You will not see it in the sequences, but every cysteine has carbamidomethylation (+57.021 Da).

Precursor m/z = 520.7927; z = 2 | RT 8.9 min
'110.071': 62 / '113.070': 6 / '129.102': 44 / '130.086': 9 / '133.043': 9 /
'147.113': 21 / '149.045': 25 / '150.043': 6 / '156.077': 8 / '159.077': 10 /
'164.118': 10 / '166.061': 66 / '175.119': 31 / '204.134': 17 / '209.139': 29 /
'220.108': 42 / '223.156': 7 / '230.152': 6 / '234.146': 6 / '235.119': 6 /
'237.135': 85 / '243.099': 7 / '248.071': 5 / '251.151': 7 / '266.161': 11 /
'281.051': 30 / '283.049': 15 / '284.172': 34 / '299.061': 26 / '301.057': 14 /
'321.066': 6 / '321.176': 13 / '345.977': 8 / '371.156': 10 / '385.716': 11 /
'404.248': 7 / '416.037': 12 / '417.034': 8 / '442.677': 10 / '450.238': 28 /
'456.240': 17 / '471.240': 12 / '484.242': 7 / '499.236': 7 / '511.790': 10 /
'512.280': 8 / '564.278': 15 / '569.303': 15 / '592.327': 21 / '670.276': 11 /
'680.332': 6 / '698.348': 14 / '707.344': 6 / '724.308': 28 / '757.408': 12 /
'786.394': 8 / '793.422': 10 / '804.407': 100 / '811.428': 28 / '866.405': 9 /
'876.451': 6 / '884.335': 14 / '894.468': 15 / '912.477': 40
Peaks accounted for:
110.071,immonium H
129.102,y1-H2O+
912.477,y8+
284.172,y2+
811.428,y7+
147.113,y1+
894.468,b8+
569.303,y5+
698.348,y6+
757.408,b7+
266.161,y2-H2O+
511.790,parent-H2O++
793.422,y7-H2O+
130.086,y1-NH3+
512.280,parent-NH3++
680.332,y6-H2O+
876.451,b8-H2O+
230.152,b2+
Ranked matches:
- KTLELGDHK (high)
PTMs: none
Monoisotopic mass: 1039.5662 Da
Backbone bonds with an ion: 6 of 8
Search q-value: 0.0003
Protein match: Cadherin-1 (CDH1, Q6R8F2)
Protein positions: 656-664
Measured neutral mass: 1039.571 Da
Order not shown by the fragments: L5-D7

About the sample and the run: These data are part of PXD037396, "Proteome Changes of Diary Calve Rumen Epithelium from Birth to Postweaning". organism=Bos taurus. Experimental condition: strain: Holstein; material: rumen epithelium. Digestion enzyme: trypsin. Instrument: Q Exactive HF; fragmentation: HCD.